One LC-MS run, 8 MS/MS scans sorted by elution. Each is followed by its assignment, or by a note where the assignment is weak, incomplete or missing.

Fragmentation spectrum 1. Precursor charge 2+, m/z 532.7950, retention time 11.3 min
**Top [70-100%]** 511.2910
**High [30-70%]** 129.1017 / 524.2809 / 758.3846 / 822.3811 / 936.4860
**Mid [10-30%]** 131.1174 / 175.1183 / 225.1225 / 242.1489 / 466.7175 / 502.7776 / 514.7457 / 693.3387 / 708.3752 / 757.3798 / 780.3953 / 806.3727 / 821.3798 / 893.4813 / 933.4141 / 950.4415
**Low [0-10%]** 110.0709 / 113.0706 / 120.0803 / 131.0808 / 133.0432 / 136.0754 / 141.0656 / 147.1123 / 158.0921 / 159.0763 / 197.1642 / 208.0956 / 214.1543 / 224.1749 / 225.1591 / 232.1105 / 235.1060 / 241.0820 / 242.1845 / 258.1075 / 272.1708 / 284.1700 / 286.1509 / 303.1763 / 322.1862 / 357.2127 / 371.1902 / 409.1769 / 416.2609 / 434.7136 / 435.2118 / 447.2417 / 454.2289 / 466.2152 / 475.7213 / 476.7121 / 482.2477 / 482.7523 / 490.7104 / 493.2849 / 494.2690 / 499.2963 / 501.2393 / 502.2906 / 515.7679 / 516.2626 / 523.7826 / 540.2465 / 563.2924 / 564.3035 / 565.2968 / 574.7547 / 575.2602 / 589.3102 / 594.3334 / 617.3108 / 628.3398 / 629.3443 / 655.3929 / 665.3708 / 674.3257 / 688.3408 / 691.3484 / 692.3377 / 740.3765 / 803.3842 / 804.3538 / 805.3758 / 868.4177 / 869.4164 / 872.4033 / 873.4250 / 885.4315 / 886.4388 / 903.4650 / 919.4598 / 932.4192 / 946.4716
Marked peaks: 120.0803 = imm(F), 158.0921 = y1-NH3, 175.1183 = y1, 224.1749 = b2-H2O, 225.1591 = b2-NH3, 242.1845 = b2, 322.1862 = y2, 357.2127 = b3, 454.2289 = b4-NH3, 493.2849 = y3, 524.2809 = p-NH3^2, 594.3334 = y4, 691.3484 = y5-NH3, 708.3752 = y5, 806.3727 = y6-NH3, 919.4598 = y7-NH3, 936.4860 = y7
Proposed peptide: KLDNTK[Carbamyl]FR - strong, 90%
Mass error: -1.9 ppm
Protein: Serine/arginine-rich splicing factor 1 (SRSF1, Q07955)
Protein's organism: Homo sapiens

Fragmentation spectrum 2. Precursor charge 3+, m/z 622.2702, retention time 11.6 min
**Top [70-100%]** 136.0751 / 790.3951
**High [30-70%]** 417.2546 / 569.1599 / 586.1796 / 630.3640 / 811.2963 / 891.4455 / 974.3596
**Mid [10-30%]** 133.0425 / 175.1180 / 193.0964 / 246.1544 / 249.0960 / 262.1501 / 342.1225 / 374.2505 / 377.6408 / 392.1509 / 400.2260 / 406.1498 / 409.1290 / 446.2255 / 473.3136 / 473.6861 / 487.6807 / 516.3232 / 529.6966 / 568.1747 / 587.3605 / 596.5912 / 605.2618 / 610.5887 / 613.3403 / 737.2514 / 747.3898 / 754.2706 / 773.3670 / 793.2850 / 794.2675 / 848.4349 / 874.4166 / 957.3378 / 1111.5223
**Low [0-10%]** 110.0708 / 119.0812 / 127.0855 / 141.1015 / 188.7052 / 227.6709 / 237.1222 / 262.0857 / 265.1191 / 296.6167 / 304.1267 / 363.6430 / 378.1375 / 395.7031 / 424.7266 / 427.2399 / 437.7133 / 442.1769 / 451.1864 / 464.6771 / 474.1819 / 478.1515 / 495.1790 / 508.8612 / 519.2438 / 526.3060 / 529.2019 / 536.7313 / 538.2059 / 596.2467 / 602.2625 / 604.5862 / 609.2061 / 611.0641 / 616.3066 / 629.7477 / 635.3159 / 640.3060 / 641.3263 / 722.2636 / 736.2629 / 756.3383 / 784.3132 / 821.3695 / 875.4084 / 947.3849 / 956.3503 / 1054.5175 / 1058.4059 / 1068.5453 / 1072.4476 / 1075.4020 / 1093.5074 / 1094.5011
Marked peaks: 110.0708 = imm(H), 133.0425 = imm(C(cam)), 136.0751 = imm(Y), 175.1180 = y1, 237.1222 = internal-YT-CO, 246.1544 = y2, 249.0960 = b2-NH3, 262.0857 = internal-TC[Carbamidomethyl], 265.1191 = internal-YT, 342.1225 = b5^2, 377.6408 = b6^2, 395.7031 = y6^2, 400.2260 = y3-NH3, 406.1498 = b7^2, 409.1290 = b3-NH3, 417.2546 = y3, 437.7133 = y7-NH3^2, 446.2255 = y7^2, 487.6807 = b8^2, 516.3232 = y4, 519.2438 = y8-NH3^2, 529.2019 = b9-H2O^2, 529.6966 = b9-NH3^2, 538.2059 = b9^2, 568.1747 = b4-H2O, 569.1599 = b4-NH3, 586.1796 = b4, 613.3403 = y5-NH3, 630.3640 = y5, 640.3060 = y11^2, 736.2629 = b6-H2O, 737.2514 = b6-NH3, 754.2706 = b6, 773.3670 = y6-NH3, 790.3951 = y6, 793.2850 = b7-H2O, 794.2675 = b7-NH3, 811.2963 = b7, 874.4166 = y7-NH3, 891.4455 = y7, 956.3503 = b8-H2O, 957.3378 = b8-NH3, 974.3596 = b8, 1054.5175 = y8, 1075.4020 = b9, 1093.5074 = y9-H2O, 1094.5011 = y9-NH3, 1111.5223 = y9
Proposed peptide: QHC[Carbamidomethyl]C[Carbamidomethyl]PAGYTC[Carbamidomethyl]NVK[Carbamyl]AR - strong, 90%
Mass error: -2.1 ppm
Protein: Progranulin (GRN, P28799)
Protein's organism: Homo sapiens

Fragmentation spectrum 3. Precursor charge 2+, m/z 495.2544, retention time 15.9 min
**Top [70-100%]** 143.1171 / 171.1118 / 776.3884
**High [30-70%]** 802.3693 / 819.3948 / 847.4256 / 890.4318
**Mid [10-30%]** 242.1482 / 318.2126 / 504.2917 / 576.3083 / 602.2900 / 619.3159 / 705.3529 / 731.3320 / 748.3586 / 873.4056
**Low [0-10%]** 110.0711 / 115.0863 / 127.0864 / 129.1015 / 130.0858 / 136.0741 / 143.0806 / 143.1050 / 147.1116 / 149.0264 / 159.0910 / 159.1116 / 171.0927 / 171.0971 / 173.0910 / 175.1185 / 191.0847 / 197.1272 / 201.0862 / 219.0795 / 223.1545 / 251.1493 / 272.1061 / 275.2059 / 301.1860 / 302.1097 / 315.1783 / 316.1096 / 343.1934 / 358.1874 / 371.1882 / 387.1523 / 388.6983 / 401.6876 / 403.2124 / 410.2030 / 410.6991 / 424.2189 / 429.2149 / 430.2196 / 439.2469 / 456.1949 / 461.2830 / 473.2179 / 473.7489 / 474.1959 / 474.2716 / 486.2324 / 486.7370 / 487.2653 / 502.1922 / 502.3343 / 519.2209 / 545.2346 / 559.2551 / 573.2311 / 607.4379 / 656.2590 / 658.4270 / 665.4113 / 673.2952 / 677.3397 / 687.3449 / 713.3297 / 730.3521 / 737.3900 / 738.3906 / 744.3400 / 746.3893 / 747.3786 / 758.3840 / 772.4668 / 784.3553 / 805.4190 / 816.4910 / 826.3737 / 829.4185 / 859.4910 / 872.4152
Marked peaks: 115.0863 = internal-AA-CO, 129.1015 = y1-H2O, 130.0858 = y1-NH3, 143.0806 = internal-AA, 143.1171 = a2, 147.1116 = y1, 159.0910 = imm(W), 171.1118 = b2, 173.0910 = internal-AE-CO, 201.0862 = internal-AE, 242.1482 = b3, 301.1860 = y2-NH3, 302.1097 = internal-DW, 316.1096 = internal-AED, 318.2126 = y2, 343.1934 = a4, 358.1874 = internal-WK[Carbamyl], 371.1882 = b4, 401.6876 = y6-NH3^2, 410.2030 = y6^2, 486.7370 = p-NH3^2, 487.2653 = y3-NH3, 502.1922 = internal-AEDW, 504.2917 = y3, 602.2900 = y4-NH3, 619.3159 = y4, 730.3521 = y5-H2O, 731.3320 = y5-NH3, 748.3586 = y5, 802.3693 = y6-NH3, 819.3948 = y6, 826.3737 = b7-NH3, 872.4152 = y7-H2O, 873.4056 = y7-NH3, 890.4318 = y7
Proposed peptide: VAAEDWK[Carbamyl]K - strong, 90%
Mass error: -3.6 ppm

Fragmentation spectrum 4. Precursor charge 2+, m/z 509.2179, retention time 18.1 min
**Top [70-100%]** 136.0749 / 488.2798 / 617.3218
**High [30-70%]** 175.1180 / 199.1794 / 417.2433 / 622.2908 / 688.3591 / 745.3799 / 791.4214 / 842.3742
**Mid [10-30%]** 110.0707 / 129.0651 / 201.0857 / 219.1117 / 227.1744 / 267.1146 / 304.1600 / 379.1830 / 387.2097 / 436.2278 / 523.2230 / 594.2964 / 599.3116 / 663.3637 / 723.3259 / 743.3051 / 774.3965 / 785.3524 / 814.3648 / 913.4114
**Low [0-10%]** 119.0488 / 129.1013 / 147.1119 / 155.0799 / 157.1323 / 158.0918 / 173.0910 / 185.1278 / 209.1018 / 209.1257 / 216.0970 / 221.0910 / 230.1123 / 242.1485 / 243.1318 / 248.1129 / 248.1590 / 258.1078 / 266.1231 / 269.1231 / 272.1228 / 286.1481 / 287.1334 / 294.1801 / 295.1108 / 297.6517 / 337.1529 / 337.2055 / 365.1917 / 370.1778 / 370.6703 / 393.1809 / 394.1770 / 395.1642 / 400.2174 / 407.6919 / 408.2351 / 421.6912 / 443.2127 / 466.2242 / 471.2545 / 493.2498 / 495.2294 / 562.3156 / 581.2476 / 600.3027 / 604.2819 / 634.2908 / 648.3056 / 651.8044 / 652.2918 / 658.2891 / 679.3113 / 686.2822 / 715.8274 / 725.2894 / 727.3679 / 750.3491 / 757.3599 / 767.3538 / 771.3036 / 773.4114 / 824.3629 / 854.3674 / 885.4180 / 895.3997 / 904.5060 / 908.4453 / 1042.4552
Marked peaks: 129.1013 = y1-H2O, 136.0749 = imm(Y), 147.1119 = y1, 267.1146 = a2, 294.1801 = y2, 295.1108 = b2, 466.2242 = y4, 581.2476 = y5, 652.2918 = y6, 723.3259 = y7, 854.3674 = y8
Proposed peptide: YMAADGDFK - strong, 90%
Mass error: -6.0 ppm
Protein: Galectin-1 (LGALS1, P09382)
Protein's organism: Homo sapiens

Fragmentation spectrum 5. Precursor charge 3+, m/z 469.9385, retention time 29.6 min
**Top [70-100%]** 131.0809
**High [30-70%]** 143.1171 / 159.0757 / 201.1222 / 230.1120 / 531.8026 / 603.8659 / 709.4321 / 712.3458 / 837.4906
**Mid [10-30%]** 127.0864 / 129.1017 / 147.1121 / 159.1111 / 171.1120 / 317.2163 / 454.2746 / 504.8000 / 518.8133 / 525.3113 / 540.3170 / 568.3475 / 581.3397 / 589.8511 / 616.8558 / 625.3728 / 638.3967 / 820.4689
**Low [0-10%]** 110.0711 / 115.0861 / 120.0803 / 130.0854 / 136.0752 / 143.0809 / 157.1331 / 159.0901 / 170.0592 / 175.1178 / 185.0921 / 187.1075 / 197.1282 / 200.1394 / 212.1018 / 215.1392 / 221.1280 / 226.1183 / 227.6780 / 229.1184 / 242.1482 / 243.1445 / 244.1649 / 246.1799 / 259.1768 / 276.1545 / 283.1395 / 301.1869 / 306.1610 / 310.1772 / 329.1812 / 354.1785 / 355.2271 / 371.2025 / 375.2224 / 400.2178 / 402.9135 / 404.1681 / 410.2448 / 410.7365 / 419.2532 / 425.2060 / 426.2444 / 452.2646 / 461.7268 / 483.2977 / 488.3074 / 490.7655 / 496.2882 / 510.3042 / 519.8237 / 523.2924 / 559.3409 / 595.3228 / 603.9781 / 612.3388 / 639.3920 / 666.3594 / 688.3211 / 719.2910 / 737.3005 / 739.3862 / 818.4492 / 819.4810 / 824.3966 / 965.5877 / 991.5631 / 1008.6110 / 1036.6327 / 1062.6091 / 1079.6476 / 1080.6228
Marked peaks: 110.0711 = imm(H), 115.0861 = internal-AA-CO, 129.1017 = y1-H2O, 130.0854 = y1-NH3, 131.0809 = a2, 143.0809 = internal-AA, 143.1171 = internal-AV-CO, 147.1121 = y1, 159.0757 = b2, 159.1111 = y3^2, 171.1120 = internal-AV, 212.1018 = b3-H2O, 230.1120 = b3, 242.1482 = internal-AAV, 243.1445 = internal-AK[Carbamyl], 301.1869 = a4, 317.2163 = y3, 329.1812 = b4, 371.2025 = internal-AK[Carbamyl]Q, 400.2178 = b5, 410.7365 = y8-NH3^2, 419.2532 = y8^2, 454.2746 = y4, 496.2882 = y9-NH3^2, 504.8000 = y9^2, 525.3113 = y5, 531.8026 = y10-NH3^2, 540.3170 = y10^2, 581.3397 = y11-NH3^2, 589.8511 = y11^2, 616.8558 = y12-NH3^2, 625.3728 = y12^2, 638.3967 = y6, 709.4321 = y7, 820.4689 = y8-NH3, 837.4906 = y8, 991.5631 = y9-NH3, 1062.6091 = y10-NH3
Proposed peptide: SAAVAK[Carbamyl]QALAHGLK - strong, 90%
Mass error: -4.1 ppm
Protein: Aconitate hydratase, mitochondrial (ACO2, Q99798)
Protein's organism: Homo sapiens

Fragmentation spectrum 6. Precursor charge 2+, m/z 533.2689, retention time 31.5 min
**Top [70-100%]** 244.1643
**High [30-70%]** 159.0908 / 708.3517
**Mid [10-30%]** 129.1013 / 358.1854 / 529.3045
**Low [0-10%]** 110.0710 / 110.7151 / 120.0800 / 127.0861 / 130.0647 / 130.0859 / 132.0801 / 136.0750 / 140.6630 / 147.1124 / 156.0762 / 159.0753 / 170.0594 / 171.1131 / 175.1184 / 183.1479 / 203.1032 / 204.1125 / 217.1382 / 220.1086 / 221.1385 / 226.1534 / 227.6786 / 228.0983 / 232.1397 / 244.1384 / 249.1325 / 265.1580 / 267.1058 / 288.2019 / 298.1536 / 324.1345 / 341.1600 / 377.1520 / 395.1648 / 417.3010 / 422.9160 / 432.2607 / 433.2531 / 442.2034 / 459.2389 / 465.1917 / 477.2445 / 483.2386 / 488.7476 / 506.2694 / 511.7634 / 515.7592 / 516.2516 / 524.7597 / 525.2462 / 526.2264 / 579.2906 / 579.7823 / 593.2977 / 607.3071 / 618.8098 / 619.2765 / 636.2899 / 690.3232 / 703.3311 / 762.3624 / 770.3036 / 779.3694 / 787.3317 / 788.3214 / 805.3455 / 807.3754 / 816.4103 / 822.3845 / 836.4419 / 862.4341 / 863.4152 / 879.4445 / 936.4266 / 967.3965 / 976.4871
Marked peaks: 120.0800 = imm(F), 129.1013 = y1-H2O, 130.0859 = y1-NH3, 147.1124 = y1, 159.0908 = imm(W), 203.1032 = internal-TT, 226.1534 = y2-H2O, 244.1643 = y2, 341.1600 = b2-NH3, 358.1854 = b2, 442.2034 = b3-NH3, 459.2389 = b3, 506.2694 = y4, 524.7597 = p-NH3^2, 607.3071 = y5, 690.3232 = b5-NH3, 708.3517 = y6, 805.3455 = b6-NH3, 822.3845 = b6, 862.4341 = y7-NH3, 879.4445 = y7
Proposed peptide: WK[Carbamyl]TTFDPK - strong, 85%
Mass error: -5.5 ppm
Protein: Plasma protease C1 inhibitor (SERPING1, P05155)
Protein's organism: Homo sapiens

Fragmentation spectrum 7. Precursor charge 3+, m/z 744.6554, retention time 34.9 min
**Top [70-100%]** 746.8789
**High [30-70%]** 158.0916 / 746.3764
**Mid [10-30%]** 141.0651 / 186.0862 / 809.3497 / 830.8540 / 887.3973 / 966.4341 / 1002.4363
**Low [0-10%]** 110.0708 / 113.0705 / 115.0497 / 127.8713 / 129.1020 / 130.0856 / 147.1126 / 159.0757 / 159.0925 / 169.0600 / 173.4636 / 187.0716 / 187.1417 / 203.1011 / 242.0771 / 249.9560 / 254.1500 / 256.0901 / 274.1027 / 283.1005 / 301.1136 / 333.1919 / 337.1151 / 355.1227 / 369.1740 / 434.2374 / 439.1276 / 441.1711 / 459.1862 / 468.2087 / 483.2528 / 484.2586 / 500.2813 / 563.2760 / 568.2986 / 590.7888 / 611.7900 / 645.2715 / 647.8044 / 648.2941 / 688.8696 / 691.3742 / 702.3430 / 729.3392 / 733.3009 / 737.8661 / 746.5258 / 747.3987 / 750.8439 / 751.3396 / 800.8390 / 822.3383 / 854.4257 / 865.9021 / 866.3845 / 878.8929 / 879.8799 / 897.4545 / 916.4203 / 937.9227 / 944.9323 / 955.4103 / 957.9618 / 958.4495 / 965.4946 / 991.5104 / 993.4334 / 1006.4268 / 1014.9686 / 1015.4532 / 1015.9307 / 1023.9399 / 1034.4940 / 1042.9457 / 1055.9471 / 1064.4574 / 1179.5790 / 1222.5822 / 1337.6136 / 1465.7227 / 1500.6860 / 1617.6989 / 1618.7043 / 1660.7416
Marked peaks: 110.0708 = imm(H), 129.1020 = y1-H2O, 130.0856 = y1-NH3, 147.1126 = y1, 158.0916 = a2, 159.0925 = imm(W), 169.0600 = b2-NH3, 186.0862 = b2, 256.0901 = internal-DGT-H2O, 274.1027 = internal-DGT, 283.1005 = b3-H2O, 301.1136 = b3, 333.1919 = y2, 434.2374 = y3, 439.1276 = internal-C[Carbamidomethyl]YD, 441.1711 = b5-H2O, 459.1862 = b5, 563.2760 = y4, 611.7900 = y9^2, 750.8439 = y11^2, 751.3396 = y11^2+i, 822.3383 = y12-NH3^2, 830.8540 = y12^2, 878.8929 = y13-NH3^2, 887.3973 = y13^2, 897.4545 = y6, 937.9227 = y14^2, 966.4341 = y15^2, 1015.4532 = y16-NH3^2, 1023.9399 = y16^2, 1034.4940 = y7, 1222.5822 = y9, 1337.6136 = y10, 1500.6860 = y11
Proposed peptide: NADGTIC[Carbamidomethyl]YDSTHYK[Carbamyl]ETWK - weak, 55%

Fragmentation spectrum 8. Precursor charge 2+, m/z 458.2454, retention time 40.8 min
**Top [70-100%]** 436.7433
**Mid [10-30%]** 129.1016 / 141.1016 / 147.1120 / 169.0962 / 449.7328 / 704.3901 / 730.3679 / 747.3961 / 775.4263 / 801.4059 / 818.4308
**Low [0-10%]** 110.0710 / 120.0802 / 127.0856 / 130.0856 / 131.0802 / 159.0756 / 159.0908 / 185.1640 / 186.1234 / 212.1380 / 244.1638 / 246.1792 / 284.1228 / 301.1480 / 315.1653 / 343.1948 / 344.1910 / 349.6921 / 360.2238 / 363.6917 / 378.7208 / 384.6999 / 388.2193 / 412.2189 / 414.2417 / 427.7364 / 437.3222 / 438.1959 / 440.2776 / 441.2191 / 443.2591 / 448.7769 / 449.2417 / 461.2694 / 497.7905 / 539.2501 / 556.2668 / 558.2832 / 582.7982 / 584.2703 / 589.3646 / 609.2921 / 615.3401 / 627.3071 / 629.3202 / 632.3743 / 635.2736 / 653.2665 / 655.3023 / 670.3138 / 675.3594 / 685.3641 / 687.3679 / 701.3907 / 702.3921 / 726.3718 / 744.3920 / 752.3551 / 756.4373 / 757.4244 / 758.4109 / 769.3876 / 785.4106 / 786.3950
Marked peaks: 129.1016 = y1-H2O, 130.0856 = y1-NH3, 147.1120 = y1, 169.0962 = b2-NH3, 186.1234 = b2, 246.1792 = y2, 315.1653 = internal-TNV, 343.1948 = y3-NH3, 360.2238 = y3, 438.1959 = b5-NH3, 443.2591 = y4-H2O, 449.2417 = p-H2O^2, 449.7328 = p-NH3^2, 461.2694 = y4, 539.2501 = b6-NH3, 556.2668 = b6, 670.3138 = b7, 730.3679 = y7, 752.3551 = b8-NH3, 769.3876 = b8
Proposed peptide: KGPDGTNVK - strong, 95%
Mass error: -6.4 ppm
Protein: Calsyntenin-1 (CLSTN1, O94985)
Protein's organism: Homo sapiens

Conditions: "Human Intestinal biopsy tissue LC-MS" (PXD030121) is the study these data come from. Source species: Homo sapiens. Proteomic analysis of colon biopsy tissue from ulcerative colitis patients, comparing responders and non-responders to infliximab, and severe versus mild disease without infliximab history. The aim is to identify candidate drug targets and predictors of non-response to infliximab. Experimental condition: material: colon biopsy tissue; clinical group: severe ulcerative colitis; treatment: none (no infliximab history). Enzyme: trypsin. Measured on Orbitrap Exploris 480 (HCD).